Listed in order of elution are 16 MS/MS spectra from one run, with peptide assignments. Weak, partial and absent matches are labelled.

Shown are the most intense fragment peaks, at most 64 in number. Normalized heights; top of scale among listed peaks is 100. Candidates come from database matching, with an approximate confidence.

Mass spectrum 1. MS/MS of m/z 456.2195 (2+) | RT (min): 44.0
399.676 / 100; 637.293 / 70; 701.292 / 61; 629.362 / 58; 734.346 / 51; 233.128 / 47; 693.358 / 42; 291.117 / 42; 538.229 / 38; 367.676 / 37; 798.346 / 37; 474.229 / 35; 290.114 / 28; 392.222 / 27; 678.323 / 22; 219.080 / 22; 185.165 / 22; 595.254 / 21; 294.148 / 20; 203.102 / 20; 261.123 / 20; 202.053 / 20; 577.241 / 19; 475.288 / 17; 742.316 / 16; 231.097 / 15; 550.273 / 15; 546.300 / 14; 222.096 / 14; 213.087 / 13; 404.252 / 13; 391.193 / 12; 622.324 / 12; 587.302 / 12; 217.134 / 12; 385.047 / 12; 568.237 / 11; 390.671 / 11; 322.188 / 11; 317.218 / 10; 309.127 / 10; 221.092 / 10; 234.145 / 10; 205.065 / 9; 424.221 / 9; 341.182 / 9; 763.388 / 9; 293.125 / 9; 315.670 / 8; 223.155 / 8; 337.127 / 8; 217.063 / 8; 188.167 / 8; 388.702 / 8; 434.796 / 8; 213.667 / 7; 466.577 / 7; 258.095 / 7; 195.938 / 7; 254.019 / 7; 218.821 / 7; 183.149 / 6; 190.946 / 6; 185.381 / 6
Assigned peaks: 317.218: y3 +GLK, 404.252: y4 +S, 475.288: y5 +A, 622.324: y6 +M[Oxidation], 693.358: y7 +A, 219.080: b2 +AM[Oxidation], 290.114: b3 +A, 629.362: y7-CH4SO, 424.221: prec-CH4SO^2
Ranking:
  AM[Oxidation]AM[Oxidation]ASGLK - 0.90
Precursor mass error: -0.9 ppm
Backbone bonds with an ion: 5 of 8
Protein: Alpha oxoglutarate ferredoxin oxidoreductase, beta subunit (CT0162, Q8KG08)
Order taken from the database: A1-M2, G7-K9

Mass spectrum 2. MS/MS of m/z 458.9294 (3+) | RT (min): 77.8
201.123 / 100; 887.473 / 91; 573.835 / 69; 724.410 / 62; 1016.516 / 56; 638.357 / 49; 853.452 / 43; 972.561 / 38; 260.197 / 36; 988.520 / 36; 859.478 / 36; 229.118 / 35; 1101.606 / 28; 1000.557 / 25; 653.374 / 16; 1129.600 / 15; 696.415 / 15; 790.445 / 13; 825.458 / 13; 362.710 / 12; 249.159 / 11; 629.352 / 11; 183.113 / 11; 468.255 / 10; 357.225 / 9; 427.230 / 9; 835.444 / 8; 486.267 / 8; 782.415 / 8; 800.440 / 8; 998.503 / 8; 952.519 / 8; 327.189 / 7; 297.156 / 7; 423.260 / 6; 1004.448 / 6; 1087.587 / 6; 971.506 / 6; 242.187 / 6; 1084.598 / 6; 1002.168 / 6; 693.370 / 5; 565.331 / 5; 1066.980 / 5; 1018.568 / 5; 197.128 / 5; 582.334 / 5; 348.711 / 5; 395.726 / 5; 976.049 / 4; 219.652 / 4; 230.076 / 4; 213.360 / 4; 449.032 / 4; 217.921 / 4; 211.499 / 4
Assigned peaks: 260.197: y2 +IK, 423.260: y3 +Y, 565.331: y5 +AA, 790.445: y7 +PQ, 395.726: y7^2, 573.835: y10^2 +SLR, 638.357: y11^2 +E, 229.118: b2 +VE, 952.519: b9, 242.187: y2-H2O, 629.352: y11-H2O^2, 468.255: b9-NH3^2, 201.123: a2, 297.156: PQA internal, 357.225: SLR internal, 486.267: ESLR internal
Ranking:
  VESLRPQAAYIK - 0.99
Precursor mass error: -0.2 ppm
Backbone bonds with an ion: 6 of 11
Protein: Probable phosphoketolase (CT1524, Q8KCA0)
Order taken from the database: S3-R5, P6-Q7, I11-K12

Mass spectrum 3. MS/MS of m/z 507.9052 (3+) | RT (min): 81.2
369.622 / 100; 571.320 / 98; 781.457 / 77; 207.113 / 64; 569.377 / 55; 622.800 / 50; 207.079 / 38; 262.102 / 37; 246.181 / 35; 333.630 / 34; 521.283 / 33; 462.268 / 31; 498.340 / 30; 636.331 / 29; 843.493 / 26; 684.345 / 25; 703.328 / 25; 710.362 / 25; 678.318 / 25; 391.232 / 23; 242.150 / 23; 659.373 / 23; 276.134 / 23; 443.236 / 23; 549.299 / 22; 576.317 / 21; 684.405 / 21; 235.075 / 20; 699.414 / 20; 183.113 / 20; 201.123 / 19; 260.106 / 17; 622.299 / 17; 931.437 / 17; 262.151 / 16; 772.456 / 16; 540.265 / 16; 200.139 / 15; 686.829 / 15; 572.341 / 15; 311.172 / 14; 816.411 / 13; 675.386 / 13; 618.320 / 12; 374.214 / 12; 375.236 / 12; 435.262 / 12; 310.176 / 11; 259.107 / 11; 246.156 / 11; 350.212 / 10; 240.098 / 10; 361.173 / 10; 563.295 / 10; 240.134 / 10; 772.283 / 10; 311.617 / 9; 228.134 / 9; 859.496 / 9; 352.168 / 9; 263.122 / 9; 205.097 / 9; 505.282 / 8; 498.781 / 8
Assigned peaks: 540.265: y4, 703.328: y5 +Y, 352.168: y5^2, 816.411: y6 +L, 931.437: y7 +D, 207.113: a2
Ranking:
  SFQEVDLYNNHR - 0.90
Precursor mass error: -4.6 ppm
Backbone bonds with an ion: 4 of 11
Protein: Potassium channel protein, putative (CT0121, Q8KG47)
Order taken from the database: S1-V5, N9-R12

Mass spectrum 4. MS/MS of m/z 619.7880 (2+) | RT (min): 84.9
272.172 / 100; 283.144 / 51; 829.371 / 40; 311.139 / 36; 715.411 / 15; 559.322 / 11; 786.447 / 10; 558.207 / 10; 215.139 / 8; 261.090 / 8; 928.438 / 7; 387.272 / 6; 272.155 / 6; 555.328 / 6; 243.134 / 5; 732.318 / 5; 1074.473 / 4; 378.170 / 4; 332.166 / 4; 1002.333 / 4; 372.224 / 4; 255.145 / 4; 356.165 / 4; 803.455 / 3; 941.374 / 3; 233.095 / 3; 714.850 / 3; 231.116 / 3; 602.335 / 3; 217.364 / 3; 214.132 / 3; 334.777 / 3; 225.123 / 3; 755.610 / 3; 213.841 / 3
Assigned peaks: 272.172: y2 +PR, 732.318: y6, 829.371: y7 +P, 928.438: y8 +V, 311.139: b2 +FY, 255.145: y2-NH3, 1074.473: y9-NH3, 283.144: a2, 558.207: PTEDD internal
Ranking:
  FYVPTEDDPR - 0.90
Precursor mass error: -0.1 ppm
Backbone bonds with an ion: 4 of 9
Protein: DUF3570 domain-containing protein (CT1073, Q8KDH7)
Order taken from the database: F1-Y2, T5-D8, P9-R10
Likely also present: LM[Oxidation]AHDENNEAGVGDLVR, 3+, precursor 619.29. Ions: 332.166: b3, 387.272: y3, 559.322: y5, 715.411: y7, 786.447: y8, 941.374: b8

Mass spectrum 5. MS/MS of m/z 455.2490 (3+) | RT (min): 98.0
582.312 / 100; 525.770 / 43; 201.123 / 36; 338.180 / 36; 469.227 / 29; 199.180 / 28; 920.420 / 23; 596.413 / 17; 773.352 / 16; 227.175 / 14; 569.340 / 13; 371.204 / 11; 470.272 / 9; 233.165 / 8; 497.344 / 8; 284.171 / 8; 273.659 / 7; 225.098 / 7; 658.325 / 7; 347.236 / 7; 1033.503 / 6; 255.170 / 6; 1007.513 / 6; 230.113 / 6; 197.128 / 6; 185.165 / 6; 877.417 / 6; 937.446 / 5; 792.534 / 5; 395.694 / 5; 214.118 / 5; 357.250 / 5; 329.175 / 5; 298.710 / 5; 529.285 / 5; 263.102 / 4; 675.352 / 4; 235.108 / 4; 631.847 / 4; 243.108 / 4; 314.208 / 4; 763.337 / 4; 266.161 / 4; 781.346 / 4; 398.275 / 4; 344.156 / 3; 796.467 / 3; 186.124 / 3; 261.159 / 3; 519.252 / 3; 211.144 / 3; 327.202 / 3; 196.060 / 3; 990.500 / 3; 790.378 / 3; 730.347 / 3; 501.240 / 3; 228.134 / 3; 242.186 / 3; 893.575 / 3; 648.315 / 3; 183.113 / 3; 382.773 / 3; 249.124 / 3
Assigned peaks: 273.659: y4^2, 675.352: y5 +E, 338.180: y5^2, 790.378: y6 +D, 395.694: y6^2, 937.446: y7 +F, 469.227: y7^2, 525.770: y8^2 +L, 582.312: y9^2 +L, 631.847: y10^2 +V, 201.123: b2 +TV, 314.208: b3 +L, 529.285: y4-NH3, 658.325: y5-NH3, 329.175: y5-H2O^2, 773.352: y6-NH3, 920.420: y7-NH3, 183.113: b2-H2O, 199.180: LL-CO internal, 227.175: LL internal, 233.165: LF-CO internal, 235.108: FD-CO internal, 261.159: LF internal, 263.102: FD internal, 501.240: ENTR internal
Ranking:
  TVLLFDENTRR - 0.99
Precursor mass error: -0.3 ppm
Backbone bonds with an ion: 7 of 10
Protein: 3-dehydroquinate synthase (aroB, Q8KCK9)
Order taken from the database: N8-R11

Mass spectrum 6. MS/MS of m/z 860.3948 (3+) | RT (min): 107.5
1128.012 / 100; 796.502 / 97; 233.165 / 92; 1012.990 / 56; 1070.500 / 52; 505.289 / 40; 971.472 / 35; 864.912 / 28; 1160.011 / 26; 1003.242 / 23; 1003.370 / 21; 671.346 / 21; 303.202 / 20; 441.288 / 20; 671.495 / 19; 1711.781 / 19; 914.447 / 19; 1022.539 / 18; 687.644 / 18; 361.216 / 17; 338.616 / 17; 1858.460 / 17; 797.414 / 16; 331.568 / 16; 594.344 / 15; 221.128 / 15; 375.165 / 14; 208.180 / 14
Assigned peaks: 1022.539: y8, 671.346: y10^2 +RY, 864.912: y13^2 +EEE, 914.447: y14^2 +V, 971.472: y15^2 +N, 1160.011: y18^2 +DDM[Oxidation], 1711.781: y13-NH3, 1128.012: y18-CH4SO^2, 233.165: a2
Ranking:
  FIDDM[Oxidation]NVEEERYSQLQYVER - 0.90
Precursor mass error: -0.8 ppm
Backbone bonds with an ion: 6 of 19
Protein: Oxidoreductase, FAD-binding (CT1139, Q8KDB5)
Order taken from the database: F1-I2, D3-M5, R11-Y12, S13-R20

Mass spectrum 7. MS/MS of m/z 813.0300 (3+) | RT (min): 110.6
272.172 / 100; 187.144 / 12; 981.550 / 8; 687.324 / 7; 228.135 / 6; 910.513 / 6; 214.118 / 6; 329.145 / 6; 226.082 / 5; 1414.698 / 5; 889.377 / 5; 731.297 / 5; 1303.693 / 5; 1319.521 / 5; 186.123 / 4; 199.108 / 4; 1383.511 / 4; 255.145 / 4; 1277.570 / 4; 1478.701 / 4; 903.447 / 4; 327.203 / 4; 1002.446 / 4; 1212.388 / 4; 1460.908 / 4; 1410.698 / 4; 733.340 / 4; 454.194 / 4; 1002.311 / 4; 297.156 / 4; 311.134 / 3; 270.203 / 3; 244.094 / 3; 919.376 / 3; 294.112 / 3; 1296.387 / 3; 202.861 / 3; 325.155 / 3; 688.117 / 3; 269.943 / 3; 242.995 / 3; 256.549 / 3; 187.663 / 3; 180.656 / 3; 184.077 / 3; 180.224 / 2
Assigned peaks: 272.172: y2 +PR, 687.324: y5 +HYD, 889.377: y7 +SD, 1002.446: y8 +L, 1277.570: y11 +SGM, 228.135: b3 +GGL, 255.145: y2-NH3, 454.194: b5-NH3, 186.123: NV-CO internal, 214.118: NV internal, 226.082: EN-H2O internal, 244.094: EN internal
Ranking:
  GGLENVNVEM[Oxidation]TSGMLSDHYDPR - 0.75
  GGLENVNVEMTSGM[Oxidation]LSDHYDPR - 0.15
These differ only in where the modification sits.
Protein: Zinc metallopeptidase (CT0786, Q8KEA3)

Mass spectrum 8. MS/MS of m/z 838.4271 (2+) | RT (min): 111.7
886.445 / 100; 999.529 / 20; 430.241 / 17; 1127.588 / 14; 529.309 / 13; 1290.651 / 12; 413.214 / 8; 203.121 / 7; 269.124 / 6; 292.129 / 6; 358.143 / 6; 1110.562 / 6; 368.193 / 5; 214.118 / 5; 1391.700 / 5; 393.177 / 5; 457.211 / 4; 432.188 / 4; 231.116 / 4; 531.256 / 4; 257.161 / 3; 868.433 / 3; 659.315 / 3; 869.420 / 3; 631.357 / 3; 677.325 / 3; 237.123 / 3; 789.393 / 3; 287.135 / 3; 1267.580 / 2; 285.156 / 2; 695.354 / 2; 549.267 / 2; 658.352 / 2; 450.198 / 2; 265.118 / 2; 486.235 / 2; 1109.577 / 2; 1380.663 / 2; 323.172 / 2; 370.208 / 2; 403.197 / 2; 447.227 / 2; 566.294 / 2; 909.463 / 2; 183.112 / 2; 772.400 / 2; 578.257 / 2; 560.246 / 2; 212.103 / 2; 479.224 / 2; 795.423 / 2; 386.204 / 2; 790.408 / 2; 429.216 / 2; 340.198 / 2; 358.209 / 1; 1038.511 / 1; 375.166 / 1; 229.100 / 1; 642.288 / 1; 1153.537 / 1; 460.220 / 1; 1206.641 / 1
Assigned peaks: 430.241: y4, 529.309: y5 +V, 658.352: y6 +E, 789.393: y7 +M, 886.445: y8 +P, 999.529: y9 +I, 1127.588: y10 +Q, 1290.651: y11 +Y, 1391.700: y12 +T, 214.118: b3 +VGG, 285.156: b4 +A, 386.204: b5 +T, 549.267: b6 +Y, 677.325: b7 +Q, 790.408: b8 +I, 413.214: y4-NH3, 868.433: y8-H2O, 869.420: y8-NH3, 1109.577: y10-H2O, 1110.562: y10-NH3, 368.193: b5-H2O, 531.256: b6-H2O, 659.315: b7-H2O, 772.400: b8-H2O, 257.161: a4, 358.209: a5, 229.100: PM internal, 237.123: TY-CO internal, 265.118: TY internal, 287.135: GGAT internal, 292.129: YQ internal, 358.143: PME internal, 375.166: TYQ-H2O internal, 393.177: TYQ internal, 457.211: PMEV internal
Ranking:
  VGGATYQIPMEVPASR - 0.99
Precursor mass error: -0.2 ppm
Backbone bonds with an ion: 10 of 15
Protein: Small ribosomal subunit protein uS7 (rpsG, P59060)
Order taken from the database: V1-G3, P13-R16

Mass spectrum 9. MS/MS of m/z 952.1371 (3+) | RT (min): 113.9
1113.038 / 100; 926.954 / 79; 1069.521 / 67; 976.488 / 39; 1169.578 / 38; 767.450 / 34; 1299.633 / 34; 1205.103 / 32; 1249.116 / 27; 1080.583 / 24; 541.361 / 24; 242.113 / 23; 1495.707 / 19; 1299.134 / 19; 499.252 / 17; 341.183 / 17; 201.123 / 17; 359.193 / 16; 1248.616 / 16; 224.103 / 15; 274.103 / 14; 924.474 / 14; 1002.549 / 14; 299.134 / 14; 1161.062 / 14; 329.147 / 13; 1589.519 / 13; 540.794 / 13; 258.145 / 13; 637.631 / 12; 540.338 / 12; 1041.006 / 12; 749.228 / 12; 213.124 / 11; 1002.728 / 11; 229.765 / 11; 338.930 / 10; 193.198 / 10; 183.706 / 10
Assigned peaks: 541.361: y4, 767.450: y6 +PE, 1080.583: y9 +PSE, 540.794: y9^2, 926.954: y17^2, 976.488: y18^2 +V, 1041.006: y19^2 +E, 1069.521: y20^2 +G, 1113.038: y21^2 +S, 1169.578: y22^2 +L, 1205.103: y23^2 +A, 1248.616: y24^2 +S, 1299.134: y25^2 +T, 258.145: b3 +SAV, 359.193: b4 +T, 1495.707: y13-NH3, 1161.062: y22-NH3^2, 341.183: b4-H2O, 499.252: b6-H2O, 201.123: VT internal, 224.103: PGS-H2O internal, 242.113: PGS internal, 274.103: SGE internal, 1249.116: y24^2 isotope, 1299.633: y25^2 isotope
Ranking:
  SAVTSALSGEVPGSVSSEEPSEPEPLRR - 0.90
Precursor mass error: -3.4 ppm
Backbone bonds with an ion: 12 of 27
Protein: Uncharacterized protein (CT1940, Q8KB51)
Order taken from the database: S1-V3, P12-E19, P20-E22, P23-E24, P25-R28

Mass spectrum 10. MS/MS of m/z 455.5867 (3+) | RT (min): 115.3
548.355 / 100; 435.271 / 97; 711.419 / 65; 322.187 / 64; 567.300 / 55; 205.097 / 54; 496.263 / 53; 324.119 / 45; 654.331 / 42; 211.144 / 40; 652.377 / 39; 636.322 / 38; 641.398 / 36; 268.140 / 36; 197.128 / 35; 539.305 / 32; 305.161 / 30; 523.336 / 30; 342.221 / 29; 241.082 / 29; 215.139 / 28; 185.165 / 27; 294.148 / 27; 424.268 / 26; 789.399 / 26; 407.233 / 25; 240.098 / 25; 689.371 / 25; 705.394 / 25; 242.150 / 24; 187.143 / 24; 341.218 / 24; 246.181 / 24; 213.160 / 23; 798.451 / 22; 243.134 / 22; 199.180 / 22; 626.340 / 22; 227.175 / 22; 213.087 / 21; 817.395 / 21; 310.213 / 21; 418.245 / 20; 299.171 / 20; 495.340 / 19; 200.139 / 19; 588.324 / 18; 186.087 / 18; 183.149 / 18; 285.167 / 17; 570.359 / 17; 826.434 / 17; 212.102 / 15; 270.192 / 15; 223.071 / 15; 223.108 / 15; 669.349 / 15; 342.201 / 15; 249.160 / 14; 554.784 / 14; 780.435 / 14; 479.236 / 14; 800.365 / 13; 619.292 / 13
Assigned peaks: 322.187: y2 +FR, 435.271: y3 +L, 548.355: y4 +L, 711.419: y5 +Y, 798.451: y6 +S, 285.167: b2 +QR, 496.263: b4 +PN, 567.300: b5 +A, 654.331: b6 +S, 817.395: b7 +Y, 305.161: y2-NH3, 418.245: y3-NH3, 780.435: y6-H2O, 268.140: b2-NH3, 479.236: b4-NH3, 636.322: b6-H2O, 800.365: b7-NH3, 539.305: a5, 626.340: a6, 789.399: a7
Ranking:
  QRPNASYLLFR - 0.99
Precursor mass error: +1.6 ppm
Backbone bonds with an ion: 7 of 10
Protein: TPR domain protein (CT1998, Q8KB00)
Order taken from the database: Q1-R2, P3-N4, F10-R11

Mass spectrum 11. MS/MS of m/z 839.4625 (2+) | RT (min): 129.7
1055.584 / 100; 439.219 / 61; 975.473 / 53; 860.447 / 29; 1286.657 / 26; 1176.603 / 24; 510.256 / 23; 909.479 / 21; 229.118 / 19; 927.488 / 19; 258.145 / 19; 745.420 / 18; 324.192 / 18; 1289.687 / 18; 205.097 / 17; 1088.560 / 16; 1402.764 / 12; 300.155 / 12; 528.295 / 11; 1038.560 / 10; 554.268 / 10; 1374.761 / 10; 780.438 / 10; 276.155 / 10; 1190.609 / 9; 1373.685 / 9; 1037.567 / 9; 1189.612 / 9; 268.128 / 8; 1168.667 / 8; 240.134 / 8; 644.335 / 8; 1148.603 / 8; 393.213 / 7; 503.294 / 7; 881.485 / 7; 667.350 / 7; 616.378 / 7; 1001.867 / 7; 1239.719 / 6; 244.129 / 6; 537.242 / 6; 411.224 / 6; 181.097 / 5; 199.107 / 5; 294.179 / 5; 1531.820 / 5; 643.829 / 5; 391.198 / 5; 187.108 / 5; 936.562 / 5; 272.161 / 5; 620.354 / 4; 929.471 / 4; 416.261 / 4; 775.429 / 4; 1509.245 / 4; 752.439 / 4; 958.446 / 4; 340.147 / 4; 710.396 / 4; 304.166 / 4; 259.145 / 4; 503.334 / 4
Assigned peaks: 276.155: y2 +EK, 1055.584: y9, 528.295: y9^2, 1168.667: y10 +I, 620.354: y11^2 +A, 324.192: b3 +[Gln->pyro-Glu]-QVL, 439.219: b4 +D, 510.256: b5 +A, 1176.603: b11, 1289.687: b12 +L, 1402.764: b13 +I, 1531.820: b14 +E, 258.145: y2-H2O, 1037.567: y9-H2O, 1038.560: y9-NH3, 775.429: y14-NH3^2, 411.224: a4, 1148.603: a11, 229.118: LD internal, 300.155: LDA internal, 554.268: PGRNE internal, 667.350: PGRNEL internal
Ranking:
  [Gln->pyro-Glu]-QVLDAIPGRNELIEK - 0.99
Precursor mass error: +0.4 ppm
Backbone bonds with an ion: 8 of 14
Protein: prolyl oligopeptidase (CT1301, Q8KCV9)
Order taken from the database: Q1-L3, P7-E11

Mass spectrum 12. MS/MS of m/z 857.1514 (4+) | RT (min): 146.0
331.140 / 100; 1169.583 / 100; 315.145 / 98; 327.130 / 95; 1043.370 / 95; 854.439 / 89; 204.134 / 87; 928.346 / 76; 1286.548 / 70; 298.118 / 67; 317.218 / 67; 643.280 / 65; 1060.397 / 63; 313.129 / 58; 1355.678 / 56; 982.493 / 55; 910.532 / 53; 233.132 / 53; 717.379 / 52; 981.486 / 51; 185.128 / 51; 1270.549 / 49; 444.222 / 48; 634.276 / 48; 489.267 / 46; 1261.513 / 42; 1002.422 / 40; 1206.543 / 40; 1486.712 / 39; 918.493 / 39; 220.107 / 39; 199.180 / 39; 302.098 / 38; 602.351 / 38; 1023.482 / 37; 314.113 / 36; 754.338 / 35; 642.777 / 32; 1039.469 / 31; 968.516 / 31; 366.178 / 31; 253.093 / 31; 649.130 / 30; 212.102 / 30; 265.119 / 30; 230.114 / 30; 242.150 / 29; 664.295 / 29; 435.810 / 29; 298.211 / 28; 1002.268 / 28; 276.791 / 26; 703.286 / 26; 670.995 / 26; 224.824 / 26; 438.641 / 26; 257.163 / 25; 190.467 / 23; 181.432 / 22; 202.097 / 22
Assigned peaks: 204.134: y2 +GK, 317.218: y3 +L, 489.267: y5 +GD, 602.351: y6 +I, 717.379: y7 +D, 854.439: y8 +H, 1169.583: y11 +SDI, 1355.678: y13 +SV, 1486.712: y14 +M, 928.346: b8, 1043.370: b9 +D, 642.777: b11^2 +KI, 634.276: b11-NH3^2, 233.132: a2, 242.150: AVA internal, 298.211: IIA internal, 302.098: ADD internal, 366.178: IDH internal
Ranking:
  M[Oxidation]IDHGENDDKIIAVAADDMSVSDIHDIGDLGK - 0.90
Precursor mass error: +0.1 ppm
Backbone bonds with an ion: 12 of 31
Protein: inorganic diphosphatase (ppa, Q8KE67)
Order taken from the database: M1-D8, K10-I11, I12-D18, S20-V21, S22-I24, G28-D29, G31-K32

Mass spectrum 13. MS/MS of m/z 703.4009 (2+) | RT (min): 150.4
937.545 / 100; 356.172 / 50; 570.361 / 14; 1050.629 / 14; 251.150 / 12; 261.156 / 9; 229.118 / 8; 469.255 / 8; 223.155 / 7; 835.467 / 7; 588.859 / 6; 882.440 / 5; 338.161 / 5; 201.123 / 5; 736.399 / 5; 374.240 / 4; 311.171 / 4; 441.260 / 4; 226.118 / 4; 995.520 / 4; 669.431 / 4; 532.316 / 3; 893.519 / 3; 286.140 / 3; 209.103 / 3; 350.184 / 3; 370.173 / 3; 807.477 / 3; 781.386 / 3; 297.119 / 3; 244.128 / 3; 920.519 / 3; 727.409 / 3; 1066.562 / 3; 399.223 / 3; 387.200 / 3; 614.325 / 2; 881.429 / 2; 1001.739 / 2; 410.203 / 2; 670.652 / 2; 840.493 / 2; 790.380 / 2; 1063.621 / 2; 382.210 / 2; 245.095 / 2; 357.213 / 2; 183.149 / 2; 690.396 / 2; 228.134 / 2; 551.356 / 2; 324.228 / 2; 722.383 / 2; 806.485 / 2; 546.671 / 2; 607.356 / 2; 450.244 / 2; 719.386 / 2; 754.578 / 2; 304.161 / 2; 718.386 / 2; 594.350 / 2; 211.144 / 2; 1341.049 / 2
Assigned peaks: 387.200: y3 +PDR, 614.325: y5 +LN, 727.409: y6 +L, 840.493: y7 +L, 937.545: y8 +P, 1050.629: y9 +L, 594.350: y10^2 +H, 356.172: b3 +FAH, 469.255: b4 +L, 370.173: y3-NH3, 920.519: y8-NH3, 338.161: b3-H2O, 441.260: a4, 183.149: LP-CO internal, 209.103: AH internal, 211.144: LP internal, 223.155: HL-CO internal, 228.134: LN internal, 251.150: HL internal, 324.228: LPL internal, 551.356: PLLLN internal
Ranking:
  FAHLPLLLNPDR - 0.99
Precursor mass error: -0.4 ppm
Backbone bonds with an ion: 7 of 11
Protein: Glutamate--tRNA ligase (gltX, Q9F724)
Order taken from the database: F1-A2, L8-N9, P10-R12

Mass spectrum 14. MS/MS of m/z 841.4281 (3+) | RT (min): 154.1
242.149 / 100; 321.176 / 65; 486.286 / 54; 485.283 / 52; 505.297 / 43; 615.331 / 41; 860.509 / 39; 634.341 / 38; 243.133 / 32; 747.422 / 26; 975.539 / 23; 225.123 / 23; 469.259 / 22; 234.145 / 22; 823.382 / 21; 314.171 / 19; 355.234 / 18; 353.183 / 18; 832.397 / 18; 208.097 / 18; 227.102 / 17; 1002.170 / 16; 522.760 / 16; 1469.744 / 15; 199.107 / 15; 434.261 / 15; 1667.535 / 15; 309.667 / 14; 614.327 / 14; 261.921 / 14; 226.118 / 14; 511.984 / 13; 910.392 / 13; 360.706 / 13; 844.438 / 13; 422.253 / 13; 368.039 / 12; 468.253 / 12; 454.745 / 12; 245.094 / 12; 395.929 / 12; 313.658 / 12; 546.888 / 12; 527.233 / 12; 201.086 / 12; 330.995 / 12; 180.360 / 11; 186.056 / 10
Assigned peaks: 234.145: y2 +SK, 321.176: y3 +S, 434.261: y4 +I, 505.297: y5 +A, 634.341: y6 +E, 747.422: y7 +L, 860.509: y8 +L, 975.539: y9 +D, 242.149: b2 +LQ, 355.234: b3 +L, 225.123: b2-NH3, 823.382: b14-NH3^2, 201.086: EA internal, 243.133: LE internal, 314.171: LEA internal
Ranking:
  LQLQAHFSDKSEYDLLEAISSK - 0.90
Precursor mass error: -3.0 ppm
Backbone bonds with an ion: 10 of 21
Protein: Trigger factor (tig, Q8KB57)
Order taken from the database: L1-Q2, Q4-Y13, S21-K22

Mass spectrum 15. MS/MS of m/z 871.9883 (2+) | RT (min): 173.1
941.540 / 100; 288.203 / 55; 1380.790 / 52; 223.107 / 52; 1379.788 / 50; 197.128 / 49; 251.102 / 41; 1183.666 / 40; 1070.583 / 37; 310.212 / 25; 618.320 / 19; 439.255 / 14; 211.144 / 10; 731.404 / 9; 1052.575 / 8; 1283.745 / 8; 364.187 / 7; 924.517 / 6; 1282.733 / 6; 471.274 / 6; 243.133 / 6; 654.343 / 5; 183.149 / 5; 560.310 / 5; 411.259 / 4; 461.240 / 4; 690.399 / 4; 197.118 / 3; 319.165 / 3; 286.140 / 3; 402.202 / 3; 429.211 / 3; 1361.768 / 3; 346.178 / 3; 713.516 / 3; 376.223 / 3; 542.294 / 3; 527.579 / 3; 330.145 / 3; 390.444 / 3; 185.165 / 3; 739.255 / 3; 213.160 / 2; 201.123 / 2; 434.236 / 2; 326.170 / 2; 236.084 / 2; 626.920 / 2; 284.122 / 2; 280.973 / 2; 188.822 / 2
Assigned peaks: 288.203: y2 +LR, 618.320: y6, 731.404: y7 +L, 941.540: y9 +PL, 471.274: y9^2, 1070.583: y10 +E, 1183.666: y11 +I, 1282.733: y12 +V, 1379.788: y13 +P, 690.399: y13^2, 251.102: b2 +SY, 364.187: b3 +L, 461.240: b4 +P, 560.310: b5 +V, 924.517: y9-NH3, 1052.575: y10-H2O, 1361.768: y13-H2O, 346.178: b3-H2O, 542.294: b5-H2O, 223.107: a2, 183.149: LP-CO internal, 185.165: VI-CO internal, 197.128: PV internal, 211.144: LP internal, 213.160: VI internal, 243.133: IE internal, 286.140: GDL internal, 310.212: LPV internal, 439.255: PVIE internal, 1283.745: y12 isotope, 1380.790: y13 isotope
Ranking:
  SYLPVIEPLLGTGDLR - 0.99
Precursor mass error: +0.4 ppm
Backbone bonds with an ion: 9 of 15
Protein: Phosphoribosylformylglycinamidine cyclo-ligase (purM, Q8KG74)
Order taken from the database: S1-Y2, P8-L9, G11-D14, L15-R16

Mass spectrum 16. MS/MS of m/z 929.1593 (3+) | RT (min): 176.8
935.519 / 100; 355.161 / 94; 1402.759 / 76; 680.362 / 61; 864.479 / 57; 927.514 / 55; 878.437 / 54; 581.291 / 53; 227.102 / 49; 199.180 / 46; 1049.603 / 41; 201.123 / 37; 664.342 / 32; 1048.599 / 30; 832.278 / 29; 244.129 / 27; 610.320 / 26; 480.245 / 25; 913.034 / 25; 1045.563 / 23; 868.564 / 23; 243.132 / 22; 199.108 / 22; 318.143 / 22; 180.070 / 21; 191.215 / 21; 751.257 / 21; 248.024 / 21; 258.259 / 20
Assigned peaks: 480.245: y4, 581.291: y5 +T, 680.362: y6 +V, 864.479: y8 +AL, 935.519: y9 +A, 1048.599: y10 +I, 1402.759: y13 +PEQ, 199.180: a2, 355.161: PEQ internal, 610.320: PEQIAA internal
Ranking:
  LISAALEAGGVAGDGTPEQIAALVTFGEK - 0.90
Precursor mass error: +0.5 ppm
Backbone bonds with an ion: 7 of 28
Protein: Isoprenyl synthetase (CT0256, Q8KFR6)
Order taken from the database: L1-T16, P17-Q19, A22-L23, F26-K29

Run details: This sample is of Chlorobaculum tepidum TLS origin. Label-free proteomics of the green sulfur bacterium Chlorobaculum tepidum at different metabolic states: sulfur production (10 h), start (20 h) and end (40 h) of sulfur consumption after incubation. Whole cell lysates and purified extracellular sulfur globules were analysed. Recorded for this sample: material: whole cell lysate; time: 40 hours post incubation. Digestion enzyme: trypsin. Fragmentation by HCD.